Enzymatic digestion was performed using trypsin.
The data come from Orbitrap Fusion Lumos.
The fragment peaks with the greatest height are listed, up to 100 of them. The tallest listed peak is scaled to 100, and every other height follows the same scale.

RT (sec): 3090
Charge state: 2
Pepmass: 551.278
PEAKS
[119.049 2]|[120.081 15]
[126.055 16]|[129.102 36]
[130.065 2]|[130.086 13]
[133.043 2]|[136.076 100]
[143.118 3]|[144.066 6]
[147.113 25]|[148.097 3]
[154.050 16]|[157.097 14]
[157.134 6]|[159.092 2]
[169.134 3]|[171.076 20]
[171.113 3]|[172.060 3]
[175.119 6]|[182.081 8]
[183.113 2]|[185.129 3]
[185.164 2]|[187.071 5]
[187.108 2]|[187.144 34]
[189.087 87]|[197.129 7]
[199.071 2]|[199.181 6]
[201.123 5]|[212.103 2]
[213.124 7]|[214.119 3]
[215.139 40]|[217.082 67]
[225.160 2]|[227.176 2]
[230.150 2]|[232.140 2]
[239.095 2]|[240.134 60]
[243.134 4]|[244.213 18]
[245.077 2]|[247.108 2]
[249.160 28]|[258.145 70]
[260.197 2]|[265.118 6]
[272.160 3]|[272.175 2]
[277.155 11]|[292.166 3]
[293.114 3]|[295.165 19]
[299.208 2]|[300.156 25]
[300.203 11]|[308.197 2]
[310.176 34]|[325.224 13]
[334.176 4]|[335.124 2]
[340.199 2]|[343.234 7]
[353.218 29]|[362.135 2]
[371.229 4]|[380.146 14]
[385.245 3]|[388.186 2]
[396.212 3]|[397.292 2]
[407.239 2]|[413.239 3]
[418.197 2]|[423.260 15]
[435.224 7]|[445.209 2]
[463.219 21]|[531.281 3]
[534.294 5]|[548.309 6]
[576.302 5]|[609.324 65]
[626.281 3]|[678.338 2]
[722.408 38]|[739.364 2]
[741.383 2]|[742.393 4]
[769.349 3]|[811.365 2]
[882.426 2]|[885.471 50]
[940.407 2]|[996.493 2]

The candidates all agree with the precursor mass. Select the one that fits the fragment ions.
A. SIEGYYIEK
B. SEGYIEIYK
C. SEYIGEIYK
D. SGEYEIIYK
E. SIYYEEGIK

C: SEYIGEIYK.

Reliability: firm
Ions assigned:
m/z 147.113: y1
m/z 310.176: y2
m/z 423.260: y3
m/z 609.324: y5
m/z 722.408: y6
m/z 885.471: y7
m/z 217.082: b2
m/z 380.146: b3
m/z 129.102: y1-H2O
m/z 130.086: y1-NH3
m/z 292.166: y2-H2O
m/z 534.294: y4-H2O
m/z 199.071: b2-H2O
m/z 362.135: b3-H2O
m/z 189.087: a2
m/z 143.118: int IG-CO
m/z 171.113: int IG
m/z 187.071: int GE
m/z 215.139: int EI-CO
m/z 243.134: int EI
m/z 249.160: int YI-CO
m/z 265.118: int EY-CO
m/z 277.155: int YI
m/z 293.114: int EY
m/z 300.156: int IGE
m/z 334.176: int YIG
m/z 413.239: int IGEI
m/z 463.219: int EYIG
m/z 136.076: immonium Y